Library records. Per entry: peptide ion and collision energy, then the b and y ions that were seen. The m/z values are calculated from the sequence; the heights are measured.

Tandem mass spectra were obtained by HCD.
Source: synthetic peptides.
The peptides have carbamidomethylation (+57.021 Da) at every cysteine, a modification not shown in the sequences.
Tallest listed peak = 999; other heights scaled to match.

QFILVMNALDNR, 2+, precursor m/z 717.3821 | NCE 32
175.119 70 = y(1)
276.134 470 = b(2)
289.162 539 = y(2)
389.218 440 = b(3)
404.189 90 = y(3)
502.302 80 = b(4)
517.273 100 = y(4)
588.310 130 = y(5)
601.371 20 = b(5)
702.353 350 = y(6)
833.393 999 = y(7)
932.462 729 = y(8)
1045.546 699 = y(9)
1158.630 400 = y(10)
1305.698 30 = y(11)

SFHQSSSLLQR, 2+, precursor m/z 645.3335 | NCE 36
175.119 260 = y(1)
303.178 60 = y(2)
372.167 370 = b(3)
416.262 80 = y(3)
500.225 60 = b(4)
528.283 300 = y(9)^2
616.378 70 = y(5)
703.410 190 = y(6)
790.442 979 = y(7)
918.500 999 = y(8)
1055.559 180 = y(9)

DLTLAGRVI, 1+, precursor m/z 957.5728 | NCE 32
229.118 120 = b(2)
231.170 30 = y(2)
330.166 260 = b(3)
387.271 30 = y(3)
443.250 80 = b(4)
444.293 50 = y(4)
514.287 120 = b(5)
515.330 50 = y(5)
628.414 80 = y(6)
727.410 370 = b(7)
729.462 100 = y(7)
826.478 110 = b(8)
842.546 999 = y(8)

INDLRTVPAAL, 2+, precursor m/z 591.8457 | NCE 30
132.102 350 = y(1)
203.139 450 = y(2)
228.134 100 = b(2)
343.161 50 = b(3)
371.229 559 = y(4)
406.735 90 = b(7)^2
455.261 250 = b(8)^2
490.780 180 = b(9)^2
526.298 130 = b(10)^2
612.346 40 = b(5)
713.394 90 = b(6)
727.446 40 = y(7)
812.462 999 = b(7)
840.530 40 = y(8)
955.557 140 = y(9)
980.552 649 = b(9)
1051.589 430 = b(10)
1069.600 160 = y(10)